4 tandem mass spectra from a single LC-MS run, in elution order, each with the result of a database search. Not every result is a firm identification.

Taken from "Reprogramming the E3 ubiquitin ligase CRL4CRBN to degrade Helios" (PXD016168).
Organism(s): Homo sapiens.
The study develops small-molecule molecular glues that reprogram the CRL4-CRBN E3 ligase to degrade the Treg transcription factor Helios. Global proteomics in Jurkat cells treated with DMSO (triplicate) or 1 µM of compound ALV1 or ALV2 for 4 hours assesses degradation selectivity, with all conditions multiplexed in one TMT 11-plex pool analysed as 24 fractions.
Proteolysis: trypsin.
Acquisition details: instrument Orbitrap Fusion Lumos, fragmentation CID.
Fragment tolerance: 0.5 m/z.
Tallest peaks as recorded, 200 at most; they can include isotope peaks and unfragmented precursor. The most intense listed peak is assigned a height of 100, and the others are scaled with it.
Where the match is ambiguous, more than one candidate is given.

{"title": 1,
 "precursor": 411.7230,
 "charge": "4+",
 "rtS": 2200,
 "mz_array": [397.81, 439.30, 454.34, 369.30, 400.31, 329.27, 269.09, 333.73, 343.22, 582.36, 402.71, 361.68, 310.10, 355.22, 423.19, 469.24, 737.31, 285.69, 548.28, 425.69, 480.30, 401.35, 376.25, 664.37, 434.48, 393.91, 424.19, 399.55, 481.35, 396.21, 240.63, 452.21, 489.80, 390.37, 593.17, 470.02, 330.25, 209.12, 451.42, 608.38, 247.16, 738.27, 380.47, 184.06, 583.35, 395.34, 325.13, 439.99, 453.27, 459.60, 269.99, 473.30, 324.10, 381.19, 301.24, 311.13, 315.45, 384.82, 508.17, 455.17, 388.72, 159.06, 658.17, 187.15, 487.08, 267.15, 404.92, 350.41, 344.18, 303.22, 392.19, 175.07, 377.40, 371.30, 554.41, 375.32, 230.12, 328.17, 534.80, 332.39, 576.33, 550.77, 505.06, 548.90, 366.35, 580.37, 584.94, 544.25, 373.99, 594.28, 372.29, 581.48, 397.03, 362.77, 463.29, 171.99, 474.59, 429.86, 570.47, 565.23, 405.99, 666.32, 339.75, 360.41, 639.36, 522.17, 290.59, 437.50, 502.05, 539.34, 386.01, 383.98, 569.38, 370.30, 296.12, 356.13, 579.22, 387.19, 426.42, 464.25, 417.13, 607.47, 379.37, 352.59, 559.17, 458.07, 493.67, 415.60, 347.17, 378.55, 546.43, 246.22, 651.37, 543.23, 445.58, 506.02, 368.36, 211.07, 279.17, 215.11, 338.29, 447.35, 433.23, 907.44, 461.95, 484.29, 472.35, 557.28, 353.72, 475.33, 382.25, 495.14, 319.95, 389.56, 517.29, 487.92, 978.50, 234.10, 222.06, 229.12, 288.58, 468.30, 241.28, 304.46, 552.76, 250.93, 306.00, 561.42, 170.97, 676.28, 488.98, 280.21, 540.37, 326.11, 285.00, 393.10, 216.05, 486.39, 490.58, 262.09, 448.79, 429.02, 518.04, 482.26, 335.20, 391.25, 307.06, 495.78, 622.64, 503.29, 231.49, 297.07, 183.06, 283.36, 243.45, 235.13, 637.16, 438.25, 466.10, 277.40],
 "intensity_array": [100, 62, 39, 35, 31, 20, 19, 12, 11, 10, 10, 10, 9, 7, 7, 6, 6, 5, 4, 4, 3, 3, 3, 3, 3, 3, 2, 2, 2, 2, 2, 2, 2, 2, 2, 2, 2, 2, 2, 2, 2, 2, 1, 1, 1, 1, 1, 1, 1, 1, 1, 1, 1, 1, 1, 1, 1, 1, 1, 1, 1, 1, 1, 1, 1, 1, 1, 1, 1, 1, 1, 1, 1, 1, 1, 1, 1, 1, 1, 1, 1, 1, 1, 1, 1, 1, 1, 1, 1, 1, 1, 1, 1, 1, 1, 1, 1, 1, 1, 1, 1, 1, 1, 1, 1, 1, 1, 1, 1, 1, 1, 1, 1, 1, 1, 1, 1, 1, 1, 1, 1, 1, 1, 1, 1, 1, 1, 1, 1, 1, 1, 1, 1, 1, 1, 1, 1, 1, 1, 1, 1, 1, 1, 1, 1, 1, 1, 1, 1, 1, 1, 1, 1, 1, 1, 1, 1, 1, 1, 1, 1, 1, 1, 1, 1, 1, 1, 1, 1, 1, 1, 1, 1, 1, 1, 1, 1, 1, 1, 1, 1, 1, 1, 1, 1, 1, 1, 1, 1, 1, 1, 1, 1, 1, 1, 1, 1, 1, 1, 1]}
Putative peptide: [TMT6plex]-LQHEALNEAFSR
Estimated probability: 0.75
Also possible: nothing close
Peak identities:
* 480.30 = y4
* 240.63 = y4++
* 454.34 = y8++
* 343.22 = b1 +[TMT6plex]-L
* 737.31 = b4 +QHE
* 369.30 = b4++
* 452.21 = b6-H2O++
* 738.27 = b4 iso1

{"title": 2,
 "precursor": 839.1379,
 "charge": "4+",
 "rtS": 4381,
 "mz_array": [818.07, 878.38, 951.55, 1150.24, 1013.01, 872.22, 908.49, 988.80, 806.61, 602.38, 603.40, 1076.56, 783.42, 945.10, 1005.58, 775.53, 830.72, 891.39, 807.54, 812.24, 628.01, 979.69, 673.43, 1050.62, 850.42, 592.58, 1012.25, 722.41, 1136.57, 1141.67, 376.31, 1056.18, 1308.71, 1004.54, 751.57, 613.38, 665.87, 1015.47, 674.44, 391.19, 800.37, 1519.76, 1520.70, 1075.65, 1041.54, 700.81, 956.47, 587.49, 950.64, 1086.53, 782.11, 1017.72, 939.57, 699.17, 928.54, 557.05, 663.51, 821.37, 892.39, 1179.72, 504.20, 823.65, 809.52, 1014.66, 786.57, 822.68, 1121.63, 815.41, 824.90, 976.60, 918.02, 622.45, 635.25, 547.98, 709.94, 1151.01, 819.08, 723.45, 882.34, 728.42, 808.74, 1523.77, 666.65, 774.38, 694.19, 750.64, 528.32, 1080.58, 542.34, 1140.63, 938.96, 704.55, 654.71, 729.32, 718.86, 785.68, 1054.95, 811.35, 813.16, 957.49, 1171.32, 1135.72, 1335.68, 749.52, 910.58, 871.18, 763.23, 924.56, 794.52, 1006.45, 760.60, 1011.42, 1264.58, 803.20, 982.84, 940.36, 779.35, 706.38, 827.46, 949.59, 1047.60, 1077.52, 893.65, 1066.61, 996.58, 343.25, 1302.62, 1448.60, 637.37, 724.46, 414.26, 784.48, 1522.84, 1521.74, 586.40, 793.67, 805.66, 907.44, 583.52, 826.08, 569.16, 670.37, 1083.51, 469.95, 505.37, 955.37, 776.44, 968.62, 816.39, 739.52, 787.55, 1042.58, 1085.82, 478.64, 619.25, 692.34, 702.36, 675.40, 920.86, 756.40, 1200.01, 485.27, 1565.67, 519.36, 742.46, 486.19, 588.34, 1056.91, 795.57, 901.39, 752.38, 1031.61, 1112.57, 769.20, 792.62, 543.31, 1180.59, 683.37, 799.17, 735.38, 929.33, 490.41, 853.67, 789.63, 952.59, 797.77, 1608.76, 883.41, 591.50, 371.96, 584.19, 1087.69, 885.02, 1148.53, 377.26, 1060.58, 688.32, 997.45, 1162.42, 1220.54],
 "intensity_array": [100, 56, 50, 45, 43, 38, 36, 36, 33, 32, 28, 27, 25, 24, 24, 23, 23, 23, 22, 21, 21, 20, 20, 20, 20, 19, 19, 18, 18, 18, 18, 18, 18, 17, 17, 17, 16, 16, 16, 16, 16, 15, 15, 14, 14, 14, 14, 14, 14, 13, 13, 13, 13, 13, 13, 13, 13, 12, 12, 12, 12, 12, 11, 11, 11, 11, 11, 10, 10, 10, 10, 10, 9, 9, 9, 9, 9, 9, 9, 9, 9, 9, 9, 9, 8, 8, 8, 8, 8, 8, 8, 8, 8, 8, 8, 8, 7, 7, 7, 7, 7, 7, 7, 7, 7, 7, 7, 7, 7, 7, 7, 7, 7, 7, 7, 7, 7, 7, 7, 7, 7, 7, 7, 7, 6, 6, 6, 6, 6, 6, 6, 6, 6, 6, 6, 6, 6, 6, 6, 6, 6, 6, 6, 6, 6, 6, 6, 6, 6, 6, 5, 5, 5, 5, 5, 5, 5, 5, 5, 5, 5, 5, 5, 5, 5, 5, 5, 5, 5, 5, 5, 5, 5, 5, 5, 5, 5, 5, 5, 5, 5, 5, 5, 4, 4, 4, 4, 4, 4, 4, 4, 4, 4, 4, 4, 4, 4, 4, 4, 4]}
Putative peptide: [TMT6plex]-AAIQGNGDVGAAAATAHNGFSC[Carbamidomethyl]SNC[Carbamidomethyl]SMLSER
Estimated probability: 0.99
Also possible: nothing close
Elemental formula: C132[13C]4H218N43[15N]O49S3; Calculated mass: 3352.5186 Da; Cleavages seen: 18 of 30; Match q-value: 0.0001; Protein match: SUN domain-containing protein 1 (SUN1, O94901); Protein's organism: Homo sapiens
Peak identities:
* 391.19 = y3 +SER
* 504.20 = y4 +L
* 635.25 = y5 +M
* 722.41 = y6 +S
* 882.34 = y7 +C[Carbamidomethyl]
* 1083.51 = y9 +SN
* 542.34 = y9++
* 622.45 = y10++ +C[Carbamidomethyl]
* 665.87 = y11++ +S
* 979.69 = y17++
* 1050.62 = y19++ +AA
* 1121.63 = y21++ +AA
* 1150.24 = y22++ +G
* 485.27 = b3 +[TMT6plex]-AAI
* 613.38 = b4 +Q
* 670.37 = b5 +G
* 956.47 = b8 +NGD
* 938.96 = b19++
* 1013.01 = b20++ +F
* 1056.18 = b21++ +S
* 1179.72 = b23++ +C[Carbamidomethyl]S
* 1308.71 = b13-NH3
* 723.45 = y6 iso1
* 883.41 = y7 iso1
* 957.49 = b8 iso1

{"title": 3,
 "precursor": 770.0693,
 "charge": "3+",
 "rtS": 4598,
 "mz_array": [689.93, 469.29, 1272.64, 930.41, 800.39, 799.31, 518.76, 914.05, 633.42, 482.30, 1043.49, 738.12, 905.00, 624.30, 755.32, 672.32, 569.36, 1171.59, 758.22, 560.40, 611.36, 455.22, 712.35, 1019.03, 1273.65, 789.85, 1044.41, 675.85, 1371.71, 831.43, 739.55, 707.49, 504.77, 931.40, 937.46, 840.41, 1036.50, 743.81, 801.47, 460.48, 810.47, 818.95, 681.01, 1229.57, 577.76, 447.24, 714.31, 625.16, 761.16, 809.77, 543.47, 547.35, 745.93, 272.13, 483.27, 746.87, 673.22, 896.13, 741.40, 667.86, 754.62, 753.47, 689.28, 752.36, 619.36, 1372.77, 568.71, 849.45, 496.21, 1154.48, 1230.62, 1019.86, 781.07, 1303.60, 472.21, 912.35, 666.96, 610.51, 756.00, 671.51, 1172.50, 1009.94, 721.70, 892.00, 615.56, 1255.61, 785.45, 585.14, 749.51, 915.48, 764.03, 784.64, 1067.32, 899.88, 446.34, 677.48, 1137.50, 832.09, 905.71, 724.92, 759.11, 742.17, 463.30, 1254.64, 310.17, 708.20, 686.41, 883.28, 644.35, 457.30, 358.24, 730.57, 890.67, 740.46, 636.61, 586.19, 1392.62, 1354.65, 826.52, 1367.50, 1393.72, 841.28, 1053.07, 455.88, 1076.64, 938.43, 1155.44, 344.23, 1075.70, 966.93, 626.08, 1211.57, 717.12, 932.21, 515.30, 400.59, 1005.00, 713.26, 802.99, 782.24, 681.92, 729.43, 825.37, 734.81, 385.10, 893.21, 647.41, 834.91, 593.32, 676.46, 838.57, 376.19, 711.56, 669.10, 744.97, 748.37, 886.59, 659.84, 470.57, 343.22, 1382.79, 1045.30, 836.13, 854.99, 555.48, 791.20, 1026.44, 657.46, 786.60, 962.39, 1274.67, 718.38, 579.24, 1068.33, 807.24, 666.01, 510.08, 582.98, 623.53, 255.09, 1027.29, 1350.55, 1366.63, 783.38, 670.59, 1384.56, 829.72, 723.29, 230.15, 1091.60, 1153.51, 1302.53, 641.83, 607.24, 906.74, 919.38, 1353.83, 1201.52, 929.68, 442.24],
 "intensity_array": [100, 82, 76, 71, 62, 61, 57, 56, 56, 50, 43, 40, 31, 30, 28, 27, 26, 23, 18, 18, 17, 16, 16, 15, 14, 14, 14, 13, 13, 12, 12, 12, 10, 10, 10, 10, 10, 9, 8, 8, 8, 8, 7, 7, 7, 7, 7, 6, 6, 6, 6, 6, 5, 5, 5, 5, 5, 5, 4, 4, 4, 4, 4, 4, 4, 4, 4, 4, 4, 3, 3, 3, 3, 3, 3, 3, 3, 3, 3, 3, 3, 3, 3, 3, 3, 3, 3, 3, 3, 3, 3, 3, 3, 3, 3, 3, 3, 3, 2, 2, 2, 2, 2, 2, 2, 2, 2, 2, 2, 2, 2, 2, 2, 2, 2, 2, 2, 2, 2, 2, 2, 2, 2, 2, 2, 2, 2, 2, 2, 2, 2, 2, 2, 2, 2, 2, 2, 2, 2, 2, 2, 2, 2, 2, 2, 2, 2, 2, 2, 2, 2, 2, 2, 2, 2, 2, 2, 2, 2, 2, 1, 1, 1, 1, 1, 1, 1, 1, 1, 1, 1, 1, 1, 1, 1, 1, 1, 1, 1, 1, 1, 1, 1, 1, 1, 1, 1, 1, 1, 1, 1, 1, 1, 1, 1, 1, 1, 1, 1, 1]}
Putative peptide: [TMT6plex]-QNAEQHVTQLMSTEPLPR
Estimated probability: 0.99
Also possible: nothing close
Elemental formula: C95[13C]4H163N28[15N]O32S; Calculated mass: 2307.1844 Da; Cleavages seen: 14 of 17; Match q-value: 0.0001; Protein match: Inner centromere protein (INCENP, Q9NQS7); Protein's organism: Homo sapiens
Peak identities:
* 272.13 = y2 +PR
* 482.30 = y4 +PL
* 611.36 = y5 +E
* 712.35 = y6 +T
* 799.31 = y7 +S
* 930.41 = y8 +M
* 1043.49 = y9 +L
* 1171.59 = y10 +Q
* 1272.64 = y11 +T
* 1371.71 = y12 +V
* 686.41 = y12++
* 818.95 = y14++ +QH
* 358.24 = b1 +[TMT6plex]-Q
* 472.21 = b2 +N
* 672.32 = b4 +AE
* 800.39 = b5 +Q
* 937.46 = b6 +H
* 469.29 = b6++
* 1036.50 = b7 +V
* 518.76 = b7++
* 1137.50 = b8 +T
* 569.36 = b8++
* 633.42 = b9++ +Q
* 689.93 = b10++ +L
* 849.45 = b13++ +MST
* 914.05 = b14++ +E
* 1019.03 = b16++ +PL
* 455.22 = b2-NH3
* 560.40 = b8-H2O++
* 624.30 = b9-H2O++
* 789.85 = b12-H2O++
* 840.41 = b13-H2O++
* 905.00 = b14-H2O++
* 755.32 = b11++ or y13++
* 483.27 = y4 iso1
* 673.22 = b4 iso1
* 713.26 = y6 iso1
* 801.47 = b5 iso1
* 931.40 = y8 iso1
* 938.43 = b6 iso1
* 1044.41 = y9 iso1
* 1172.50 = y10 iso1
* 1273.65 = y11 iso1
* 1372.77 = y12 iso1

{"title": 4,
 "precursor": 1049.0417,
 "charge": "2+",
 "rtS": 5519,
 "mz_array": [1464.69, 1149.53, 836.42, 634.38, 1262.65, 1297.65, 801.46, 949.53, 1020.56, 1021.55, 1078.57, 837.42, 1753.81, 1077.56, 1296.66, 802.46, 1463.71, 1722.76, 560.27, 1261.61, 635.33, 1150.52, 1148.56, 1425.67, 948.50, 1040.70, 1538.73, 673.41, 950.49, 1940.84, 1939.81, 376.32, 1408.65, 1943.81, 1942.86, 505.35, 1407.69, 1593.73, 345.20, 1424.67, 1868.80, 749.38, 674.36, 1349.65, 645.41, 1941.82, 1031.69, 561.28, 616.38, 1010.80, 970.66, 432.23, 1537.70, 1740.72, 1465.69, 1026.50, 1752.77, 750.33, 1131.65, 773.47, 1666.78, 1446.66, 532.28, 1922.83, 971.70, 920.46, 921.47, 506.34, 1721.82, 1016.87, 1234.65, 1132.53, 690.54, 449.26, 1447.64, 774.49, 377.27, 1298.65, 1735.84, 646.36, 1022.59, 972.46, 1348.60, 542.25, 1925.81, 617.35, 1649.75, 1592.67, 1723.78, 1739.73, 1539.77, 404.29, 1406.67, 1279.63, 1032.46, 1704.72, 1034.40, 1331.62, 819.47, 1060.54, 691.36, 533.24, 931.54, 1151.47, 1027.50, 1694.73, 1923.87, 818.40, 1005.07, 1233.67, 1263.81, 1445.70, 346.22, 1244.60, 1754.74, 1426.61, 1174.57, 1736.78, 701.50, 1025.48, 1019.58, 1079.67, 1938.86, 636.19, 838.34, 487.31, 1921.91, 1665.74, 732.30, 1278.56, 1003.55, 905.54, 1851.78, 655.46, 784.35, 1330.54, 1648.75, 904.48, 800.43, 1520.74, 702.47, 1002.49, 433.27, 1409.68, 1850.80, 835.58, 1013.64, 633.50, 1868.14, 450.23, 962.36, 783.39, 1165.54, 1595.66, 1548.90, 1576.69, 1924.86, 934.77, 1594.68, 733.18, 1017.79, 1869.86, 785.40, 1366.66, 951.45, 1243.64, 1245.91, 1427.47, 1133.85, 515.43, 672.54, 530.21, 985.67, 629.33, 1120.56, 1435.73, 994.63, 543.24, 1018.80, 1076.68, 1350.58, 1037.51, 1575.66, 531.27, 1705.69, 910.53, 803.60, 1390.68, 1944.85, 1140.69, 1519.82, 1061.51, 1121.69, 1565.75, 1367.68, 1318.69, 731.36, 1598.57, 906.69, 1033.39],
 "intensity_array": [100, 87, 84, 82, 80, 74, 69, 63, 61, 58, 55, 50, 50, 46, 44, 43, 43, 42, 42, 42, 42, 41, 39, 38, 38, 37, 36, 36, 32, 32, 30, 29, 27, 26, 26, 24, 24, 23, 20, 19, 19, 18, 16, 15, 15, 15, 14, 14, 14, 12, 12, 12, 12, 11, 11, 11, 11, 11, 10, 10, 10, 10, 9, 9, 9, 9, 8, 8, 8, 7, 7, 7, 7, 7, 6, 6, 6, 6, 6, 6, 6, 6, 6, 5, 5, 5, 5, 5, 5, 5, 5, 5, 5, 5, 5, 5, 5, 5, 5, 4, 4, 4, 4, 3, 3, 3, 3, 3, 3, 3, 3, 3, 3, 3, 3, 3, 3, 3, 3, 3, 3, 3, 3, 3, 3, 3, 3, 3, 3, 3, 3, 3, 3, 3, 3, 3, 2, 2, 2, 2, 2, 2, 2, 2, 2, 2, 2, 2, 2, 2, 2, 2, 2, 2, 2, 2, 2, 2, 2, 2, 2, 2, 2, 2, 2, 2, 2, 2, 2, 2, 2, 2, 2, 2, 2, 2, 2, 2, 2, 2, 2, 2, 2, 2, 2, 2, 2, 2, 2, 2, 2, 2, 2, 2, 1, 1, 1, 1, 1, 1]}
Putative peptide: [TMT6plex]-DSQLQFEAISDEEK[TMT6plex]
Estimated probability: 0.99
Also possible: nothing close
Elemental formula: C85[13C]8H147N19[15N]2O33; Calculated mass: 2096.0679 Da; Cleavages seen: 13 of 13; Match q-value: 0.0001; Protein match: DNA primase large subunit (PRIM2, P49643); Protein's organism: Homo sapiens
Peak identities:
* 376.32 = y1 +K[TMT6plex]
* 505.35 = y2 +E
* 634.38 = y3 +E
* 749.38 = y4 +D
* 836.42 = y5 +S
* 949.53 = y6 +I
* 1020.56 = y7 +A
* 1149.53 = y8 +E
* 1296.66 = y9 +F
* 1424.67 = y10 +Q
* 1537.70 = y11 +L
* 1752.77 = y13 +SQ
* 345.20 = b1 +[TMT6plex]-D
* 432.23 = b2 +S
* 560.27 = b3 +Q
* 673.41 = b4 +L
* 801.46 = b5 +Q
* 948.50 = b6 +F
* 1077.56 = b7 +E
* 1148.56 = b8 +A
* 1261.61 = b9 +I
* 1348.60 = b10 +S
* 1463.71 = b11 +D
* 1592.67 = b12 +E
* 1721.82 = b13 +E
* 487.31 = y2-H2O
* 616.38 = y3-H2O
* 818.40 = y5-H2O
* 819.47 = y5-NH3
* 1002.49 = y7-H2O
* 1003.55 = y7-NH3
* 1278.56 = y9-H2O
* 1279.63 = y9-NH3
* 1406.67 = y10-H2O
* 1407.69 = y10-NH3
* 1520.74 = y11-NH3
* 1735.84 = y13-NH3
* 542.25 = b3-H2O
* 655.46 = b4-H2O
* 783.39 = b5-H2O
* 784.35 = b5-NH3
* 1060.54 = b7-NH3
* 1244.60 = b9-NH3
* 1331.62 = b10-NH3
* 1445.70 = b11-H2O
* 1446.66 = b11-NH3
* 1704.72 = b13-NH3
* 404.29 = a2
* 532.28 = a3
* 645.41 = a4
* 773.47 = a5
* 920.46 = a6
* 1233.67 = a9
* 1131.65 = b8-NH3 or y8-H2O
* 377.27 = y1 iso1
* 433.27 = b2 iso1
* 506.34 = y2 iso1
* 561.28 = b3 iso1
* 635.33 = y3 iso1
* 674.36 = b4 iso1
* 750.33 = y4 iso1
* 802.46 = b5 iso1
* 837.42 = y5 iso1
* 950.49 = y6 iso1
* 1061.51 = b7-NH3 iso1
* 1150.52 = y8 iso1
* 1447.64 = b11-NH3 iso1
* 1705.69 = b13-NH3 iso1
* 1736.78 = y13-NH3 iso1